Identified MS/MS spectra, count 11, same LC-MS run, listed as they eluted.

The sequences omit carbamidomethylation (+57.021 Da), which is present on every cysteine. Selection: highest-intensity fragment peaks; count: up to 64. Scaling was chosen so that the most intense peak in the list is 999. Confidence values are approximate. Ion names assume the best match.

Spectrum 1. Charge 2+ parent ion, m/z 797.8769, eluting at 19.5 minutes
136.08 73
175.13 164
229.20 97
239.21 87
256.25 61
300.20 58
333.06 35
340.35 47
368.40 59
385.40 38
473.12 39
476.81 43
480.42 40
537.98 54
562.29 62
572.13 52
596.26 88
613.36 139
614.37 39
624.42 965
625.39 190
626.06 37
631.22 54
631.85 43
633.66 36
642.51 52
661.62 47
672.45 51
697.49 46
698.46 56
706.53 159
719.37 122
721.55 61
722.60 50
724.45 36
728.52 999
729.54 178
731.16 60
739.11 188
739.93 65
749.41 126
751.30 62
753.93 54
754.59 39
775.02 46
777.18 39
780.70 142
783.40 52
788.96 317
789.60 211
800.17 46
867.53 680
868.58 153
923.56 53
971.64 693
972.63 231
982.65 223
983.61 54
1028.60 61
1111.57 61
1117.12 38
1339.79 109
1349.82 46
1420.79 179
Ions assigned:
- 136.08: immonium Y
- 175.13: y1
- 229.20: y2-NH3
- 239.21: b2-NH3
- 256.25: b2
- 300.20: y3-NH3
- 368.40: b3-NH3
- 385.40: b3
- 480.42: y4
- 596.26: b5-NH3
- 613.36: b5
- 614.37: b5 13C
- 624.42: y6
- 625.39: y6 13C
- 721.55: y7-H2O
- 728.52: b6
- 729.54: b6 13C
- 788.96: precursor-H2O 2+
- 867.53: y8
- 868.58: y8 13C
- 971.64: b8
- 972.63: b8 13C
- 982.65: y9
- 983.61: y9 13C
- 1028.60: b9
- 1111.57: y10
- 1339.79: y12
- 1349.82: b12
- 1420.79: b13
Interpretation: VREVEDQDGSYAAR
Probability correct: 0.99

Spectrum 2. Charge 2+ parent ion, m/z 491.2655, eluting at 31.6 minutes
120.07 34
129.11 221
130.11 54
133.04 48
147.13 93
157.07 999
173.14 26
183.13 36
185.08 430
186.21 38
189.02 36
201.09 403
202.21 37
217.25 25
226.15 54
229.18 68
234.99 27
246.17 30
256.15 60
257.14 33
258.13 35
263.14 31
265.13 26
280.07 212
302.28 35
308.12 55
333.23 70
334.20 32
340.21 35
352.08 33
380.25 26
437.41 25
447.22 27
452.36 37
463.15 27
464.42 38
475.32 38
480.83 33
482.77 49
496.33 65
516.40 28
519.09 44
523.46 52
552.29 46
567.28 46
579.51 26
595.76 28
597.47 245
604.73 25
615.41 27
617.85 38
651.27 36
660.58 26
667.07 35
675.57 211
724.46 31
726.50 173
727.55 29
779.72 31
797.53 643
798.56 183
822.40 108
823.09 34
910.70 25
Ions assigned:
- 129.11: y1-H2O
- 147.13: y1
- 157.07: a2
- 185.08: b2
- 229.18: y2-NH3
- 246.17: y2
- 256.15: b3
- 333.23: y3
- 496.33: y4
- 597.47: y5
- 726.50: y6
- 727.55: y6 13C
- 797.53: y7
- 798.56: y7 13C
Interpretation: ALAETYSVK
Probability correct: 0.99

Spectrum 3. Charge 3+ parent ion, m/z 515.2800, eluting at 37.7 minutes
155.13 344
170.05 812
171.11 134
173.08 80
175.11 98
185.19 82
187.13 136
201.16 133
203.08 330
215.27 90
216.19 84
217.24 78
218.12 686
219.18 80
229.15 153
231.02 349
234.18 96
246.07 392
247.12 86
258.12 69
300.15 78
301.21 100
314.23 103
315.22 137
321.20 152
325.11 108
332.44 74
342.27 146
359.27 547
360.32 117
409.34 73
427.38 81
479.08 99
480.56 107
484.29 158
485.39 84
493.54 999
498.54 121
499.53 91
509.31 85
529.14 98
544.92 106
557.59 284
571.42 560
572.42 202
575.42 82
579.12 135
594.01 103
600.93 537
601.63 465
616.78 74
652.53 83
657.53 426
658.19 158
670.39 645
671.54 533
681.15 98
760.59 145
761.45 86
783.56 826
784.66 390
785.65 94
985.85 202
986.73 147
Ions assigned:
- 175.11: y1
- 203.08: a2
- 229.15: y2-NH3
- 231.02: b2
- 246.07: y2
- 315.22: y3-H2O
- 493.54: y10 2+
- 529.14: y11 2+
- 557.59: y12 2+
- 575.42: y5
- 600.93: y13 2+
- 657.53: y14 2+
- 760.59: y7
- 761.45: y7 13C
Interpretation: VMISGAPGAGKELSAR
Probability correct: 0.99

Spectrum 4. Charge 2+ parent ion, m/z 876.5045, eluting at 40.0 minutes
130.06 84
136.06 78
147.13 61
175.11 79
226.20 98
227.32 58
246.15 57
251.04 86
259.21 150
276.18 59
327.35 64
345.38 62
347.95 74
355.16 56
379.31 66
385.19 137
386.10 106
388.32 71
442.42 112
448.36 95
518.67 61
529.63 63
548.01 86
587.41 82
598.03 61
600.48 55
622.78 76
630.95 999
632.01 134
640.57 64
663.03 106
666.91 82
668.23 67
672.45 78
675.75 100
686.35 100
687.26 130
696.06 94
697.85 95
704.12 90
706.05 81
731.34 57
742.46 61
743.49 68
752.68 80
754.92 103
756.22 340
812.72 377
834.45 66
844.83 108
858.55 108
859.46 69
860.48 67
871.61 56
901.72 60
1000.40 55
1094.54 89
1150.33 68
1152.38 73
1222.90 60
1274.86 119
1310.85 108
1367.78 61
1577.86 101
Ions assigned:
- 130.06: y1-NH3
- 147.13: y1
- 246.15: y2
- 327.35: y3-H2O
- 345.38: y3
- 379.31: b3
- 587.41: y5
- 687.26: y13 2+
- 756.22: y14 2+
- 812.72: y15 2+
- 1274.86: y12
- 1577.86: a15
Interpretation: KIHVDVDASSINKVVK
Probability correct: 0.98

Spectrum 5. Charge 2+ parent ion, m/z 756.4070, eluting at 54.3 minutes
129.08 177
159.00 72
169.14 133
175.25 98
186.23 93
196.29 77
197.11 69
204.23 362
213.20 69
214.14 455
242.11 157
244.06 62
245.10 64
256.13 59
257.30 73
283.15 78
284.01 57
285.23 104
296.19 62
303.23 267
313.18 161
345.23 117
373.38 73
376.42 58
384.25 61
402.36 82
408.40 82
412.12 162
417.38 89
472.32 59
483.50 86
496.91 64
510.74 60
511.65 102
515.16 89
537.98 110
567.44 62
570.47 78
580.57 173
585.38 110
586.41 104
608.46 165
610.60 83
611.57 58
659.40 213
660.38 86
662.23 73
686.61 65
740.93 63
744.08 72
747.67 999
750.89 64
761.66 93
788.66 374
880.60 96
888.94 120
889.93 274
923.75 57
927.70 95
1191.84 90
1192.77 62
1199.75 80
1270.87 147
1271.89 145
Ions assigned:
- 129.08: y1-H2O
- 186.23: y2-H2O
- 204.23: y2
- 285.23: y3-H2O
- 296.19: b3
- 303.23: y3
- 384.25: y4-H2O
- 402.36: y4
- 515.16: y5
- 585.38: y6-NH3
- 608.46: b7-NH3
- 659.40: y7
- 660.38: y7 13C
- 747.67: precursor-H2O 2+
- 788.66: y8
- 1199.75: y13-NH3
Interpretation: [Gln->pyro-Glu]-QIASNAGVEGSIVVGK
Probability correct: 0.99

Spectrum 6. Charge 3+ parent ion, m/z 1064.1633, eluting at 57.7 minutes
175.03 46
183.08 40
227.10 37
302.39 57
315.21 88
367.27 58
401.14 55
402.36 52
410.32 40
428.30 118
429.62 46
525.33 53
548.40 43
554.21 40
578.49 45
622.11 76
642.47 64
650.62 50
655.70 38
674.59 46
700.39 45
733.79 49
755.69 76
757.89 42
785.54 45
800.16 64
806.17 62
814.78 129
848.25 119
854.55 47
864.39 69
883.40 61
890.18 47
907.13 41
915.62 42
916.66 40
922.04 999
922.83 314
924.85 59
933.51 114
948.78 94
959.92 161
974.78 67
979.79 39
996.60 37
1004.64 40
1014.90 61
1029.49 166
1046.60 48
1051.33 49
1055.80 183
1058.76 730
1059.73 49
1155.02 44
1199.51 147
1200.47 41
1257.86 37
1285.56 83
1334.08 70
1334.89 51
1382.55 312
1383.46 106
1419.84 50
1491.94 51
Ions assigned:
- 175.03: y1
- 183.08: b2-NH3
- 315.21: b3
- 367.27: y6 2+
- 428.30: b4
- 525.33: b5
- 622.11: b6
- 848.25: y7
- 922.04: y26 3+
- 933.51: b27-H2O 3+
- 959.92: y27 3+
- 1199.51: y22 2+
- 1285.56: b13
- 1382.55: y26 2+
Interpretation: QADLPPGDAPEGHEILTGGTRDDDAWTEAR
Probability correct: 0.90

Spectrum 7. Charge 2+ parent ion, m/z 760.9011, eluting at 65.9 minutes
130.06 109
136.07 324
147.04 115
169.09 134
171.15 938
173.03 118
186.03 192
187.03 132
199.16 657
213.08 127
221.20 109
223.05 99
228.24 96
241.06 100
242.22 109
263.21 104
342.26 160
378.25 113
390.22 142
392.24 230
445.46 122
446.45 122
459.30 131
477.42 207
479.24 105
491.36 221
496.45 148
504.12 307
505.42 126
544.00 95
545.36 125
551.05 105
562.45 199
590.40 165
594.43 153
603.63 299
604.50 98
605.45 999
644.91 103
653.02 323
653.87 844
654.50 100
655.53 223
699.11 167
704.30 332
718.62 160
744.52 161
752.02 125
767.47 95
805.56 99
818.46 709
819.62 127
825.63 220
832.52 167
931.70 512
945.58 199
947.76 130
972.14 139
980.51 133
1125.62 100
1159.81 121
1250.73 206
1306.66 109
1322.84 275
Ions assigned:
- 136.07: immonium Y
- 147.04: y1
- 171.15: a2
- 199.16: b2
- 390.22: y4
- 459.30: b4-H2O
- 477.42: b4
- 504.12: y5
- 562.45: a5
- 590.40: b5
- 605.45: y6
- 653.02: y12-H2O 2+
- 704.30: y7
- 752.02: precursor-H2O 2+
- 818.46: y8
- 819.62: y8 13C
- 931.70: y9
- 1159.81: y11
- 1322.84: y12
Interpretation: VVYDLINVTNGDAK
Probability correct: 0.99

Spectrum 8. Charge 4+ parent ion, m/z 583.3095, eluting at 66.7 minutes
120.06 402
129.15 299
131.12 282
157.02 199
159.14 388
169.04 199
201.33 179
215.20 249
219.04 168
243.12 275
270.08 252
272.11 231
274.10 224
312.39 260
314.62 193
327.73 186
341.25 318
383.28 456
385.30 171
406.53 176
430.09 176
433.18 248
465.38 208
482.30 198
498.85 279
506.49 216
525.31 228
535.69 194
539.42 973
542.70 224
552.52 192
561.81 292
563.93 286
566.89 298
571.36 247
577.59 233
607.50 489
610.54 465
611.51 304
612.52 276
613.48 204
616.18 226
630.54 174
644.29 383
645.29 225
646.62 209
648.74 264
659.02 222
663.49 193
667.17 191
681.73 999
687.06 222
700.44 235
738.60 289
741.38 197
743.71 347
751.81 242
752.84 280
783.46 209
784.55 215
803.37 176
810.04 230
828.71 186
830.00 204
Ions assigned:
- 120.06: immonium F
- 131.12: a2
- 159.14: b2
- 312.39: y2
- 341.25: y7 2+
- 383.28: y3
- 465.38: y4-NH3 or y9 2+
- 482.30: y4
- 539.42: y5
- 571.36: b6
- 610.54: y6
- 616.18: y12 2+
- 644.29: y20 3+
- 663.49: y7-H2O
- 681.73: y7
- 700.44: b7
- 828.71: y8 or b8
Interpretation: SAIEAVEKAGGSVTTTFAAGVAHR
Probability correct: 0.99

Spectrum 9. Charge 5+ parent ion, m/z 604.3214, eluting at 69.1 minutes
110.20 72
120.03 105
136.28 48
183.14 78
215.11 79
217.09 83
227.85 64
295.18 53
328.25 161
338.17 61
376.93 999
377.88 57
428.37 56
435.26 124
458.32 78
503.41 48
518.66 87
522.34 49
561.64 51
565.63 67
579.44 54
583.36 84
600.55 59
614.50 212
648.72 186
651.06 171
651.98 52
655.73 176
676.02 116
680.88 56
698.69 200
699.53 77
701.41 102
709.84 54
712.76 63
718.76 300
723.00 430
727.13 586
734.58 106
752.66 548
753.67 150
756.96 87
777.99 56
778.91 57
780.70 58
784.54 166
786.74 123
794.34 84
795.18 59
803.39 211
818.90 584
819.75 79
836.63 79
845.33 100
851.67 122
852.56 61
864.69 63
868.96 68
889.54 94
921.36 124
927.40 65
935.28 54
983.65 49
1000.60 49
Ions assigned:
- 110.20: immonium H
- 120.03: immonium F
- 136.28: immonium Y
- 376.93: y8 2+
- 428.37: b4
- 565.63: b5
- 651.06: y12 2+
- 655.73: y7
- 734.58: y8-H2O
- 752.66: y8
- 753.67: y8 13C
- 794.34: b15-H2O 2+
- 803.39: b15 2+
- 818.90: y23 3+
- 889.54: y9
Interpretation: INAEHPSTFRPSPGLITYFHPPGGLGVR
Probability correct: 0.90

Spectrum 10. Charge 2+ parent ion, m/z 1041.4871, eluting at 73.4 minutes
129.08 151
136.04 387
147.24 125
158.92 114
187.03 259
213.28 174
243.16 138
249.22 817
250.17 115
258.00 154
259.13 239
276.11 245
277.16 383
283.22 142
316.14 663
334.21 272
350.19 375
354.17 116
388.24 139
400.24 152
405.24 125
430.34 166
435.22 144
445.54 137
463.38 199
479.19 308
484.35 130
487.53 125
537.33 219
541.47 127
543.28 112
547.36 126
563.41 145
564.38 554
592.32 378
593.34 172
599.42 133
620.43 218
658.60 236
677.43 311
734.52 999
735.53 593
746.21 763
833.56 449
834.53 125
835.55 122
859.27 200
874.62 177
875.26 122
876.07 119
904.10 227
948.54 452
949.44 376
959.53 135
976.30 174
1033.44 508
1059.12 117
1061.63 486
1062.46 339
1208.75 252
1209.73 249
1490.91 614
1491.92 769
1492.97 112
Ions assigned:
- 129.08: y1-H2O
- 136.04: immonium Y
- 147.24: y1
- 249.22: a2
- 259.13: b2-H2O or y2-NH3
- 276.11: y2
- 277.16: b2
- 316.14: b3-H2O
- 334.21: b3
- 388.24: y3-NH3
- 405.24: y3
- 435.22: a4
- 463.38: b4
- 563.41: y5
- 564.38: a5
- 592.32: b5
- 593.34: b5 13C
- 620.43: y6
- 677.43: y7
- 734.52: y8
- 735.53: y8 13C
- 746.21: y15 2+
- 833.56: y9
- 834.53: y9 13C
- 874.62: b8
- 875.26: y17 2+
- 948.54: y10
- 1033.44: precursor-NH3 2+
- 1061.63: y11
- 1062.46: y11 13C
- 1208.75: y12
- 1490.91: y15
Interpretation: LYGEEPANFLDVGGGASEEK
Probability correct: 0.99

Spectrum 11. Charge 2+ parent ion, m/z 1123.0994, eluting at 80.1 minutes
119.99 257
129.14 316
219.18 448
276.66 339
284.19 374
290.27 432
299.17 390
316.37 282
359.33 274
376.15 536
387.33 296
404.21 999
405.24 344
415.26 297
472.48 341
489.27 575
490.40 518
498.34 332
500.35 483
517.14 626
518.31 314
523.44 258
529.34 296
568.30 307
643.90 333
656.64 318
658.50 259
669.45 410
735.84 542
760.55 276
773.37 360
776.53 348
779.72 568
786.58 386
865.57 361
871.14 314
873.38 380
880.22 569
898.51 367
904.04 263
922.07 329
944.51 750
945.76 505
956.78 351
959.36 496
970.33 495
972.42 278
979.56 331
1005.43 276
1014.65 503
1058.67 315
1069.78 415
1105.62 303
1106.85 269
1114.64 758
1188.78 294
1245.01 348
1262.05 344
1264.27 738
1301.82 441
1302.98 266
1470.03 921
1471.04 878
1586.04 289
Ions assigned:
- 119.99: immonium F
- 129.14: y1-H2O
- 219.18: b2
- 290.27: b3
- 359.33: y3-NH3
- 376.15: y3
- 387.33: b4-NH3
- 404.21: b4
- 405.24: b4 13C
- 500.35: b5-NH3
- 517.14: b5
- 776.53: b8
- 786.58: y7
- 873.38: b9
- 944.51: b10 or y9
- 1005.43: y20-H2O 2+
- 1188.78: y11
- 1301.82: y12
- 1302.98: y12 13C
- 1470.03: y14
- 1471.04: y14 13C
Interpretation: AFANIGSDPALMLTGPVDVTKK
Probability correct: 0.99

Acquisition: Organism(s): Methylorubrum extorquens PA1. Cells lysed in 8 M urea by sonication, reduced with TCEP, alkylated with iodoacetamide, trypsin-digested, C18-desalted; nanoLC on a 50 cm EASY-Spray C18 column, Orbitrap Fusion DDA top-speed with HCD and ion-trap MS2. Experimental condition: strain: PA1; material: bacterial cells. Cleavage enzyme: trypsin. Spectra were acquired by HCD fragmentation; the instrument was Orbitrap Fusion. The fragment scans are low resolution (about ±0.5 m/z).